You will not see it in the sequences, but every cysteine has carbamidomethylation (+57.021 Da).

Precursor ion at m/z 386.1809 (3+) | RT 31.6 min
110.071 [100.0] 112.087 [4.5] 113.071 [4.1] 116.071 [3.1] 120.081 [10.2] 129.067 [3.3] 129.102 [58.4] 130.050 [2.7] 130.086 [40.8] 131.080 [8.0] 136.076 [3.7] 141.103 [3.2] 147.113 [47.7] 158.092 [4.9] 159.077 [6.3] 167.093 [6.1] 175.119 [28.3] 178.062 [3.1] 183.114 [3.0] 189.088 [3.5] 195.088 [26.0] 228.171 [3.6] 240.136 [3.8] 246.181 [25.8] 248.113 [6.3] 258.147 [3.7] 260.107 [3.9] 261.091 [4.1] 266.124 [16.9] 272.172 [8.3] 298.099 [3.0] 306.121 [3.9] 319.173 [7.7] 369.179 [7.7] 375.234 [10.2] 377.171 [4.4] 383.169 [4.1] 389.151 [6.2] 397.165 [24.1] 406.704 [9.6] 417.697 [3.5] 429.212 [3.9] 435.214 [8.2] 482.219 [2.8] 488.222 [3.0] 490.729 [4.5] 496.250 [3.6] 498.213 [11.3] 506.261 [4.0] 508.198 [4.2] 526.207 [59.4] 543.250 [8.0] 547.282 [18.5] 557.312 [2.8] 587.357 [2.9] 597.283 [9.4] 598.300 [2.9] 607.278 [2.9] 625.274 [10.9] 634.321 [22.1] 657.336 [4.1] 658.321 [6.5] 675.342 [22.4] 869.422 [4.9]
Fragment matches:
  175.119 y_1 +R
  375.234 y_3 +SL
  547.282 y_5 +GD
  675.342 y_6 +Q
  406.704 y_7²⁺ +H
  869.422 y_8 +G
  435.214 y_8²⁺
  543.250 y_10²⁺ +SE
  159.077 b_2 +AS
  158.092 y_1-NH3
  657.336 y_6-H2O
  658.321 y_6-NH3
  490.729 y_9-H2O²⁺
  131.080 a_2
  110.071 Imm-H
  112.087 Imm-R-NH3
First choice: ASEGHQGDSLR - 0.99
Modifications: none
Formula: C45H73N17O19
Mass error: -5.2 ppm
Bonds covered: 8 of 10
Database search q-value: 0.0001
Species: Mus musculus
Residues whose order the peaks leave open: G7-D8, S9-L10
Probable co-eluting peptide: HGAMEVK, charge 2, m/z 386.19; its peaks: y_1 147.113, b_2 195.088, y_2 246.181, b_3 266.124, b_4 397.165, y_4 506.261, b_5 526.207, b_6 625.274, y_6 634.321

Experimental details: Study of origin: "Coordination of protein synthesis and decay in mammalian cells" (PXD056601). Species sampled: Mus musculus. The proteins underwent trypsin digestion. Fragment spectra were generated by HCD and measured on Orbitrap Exploris 480.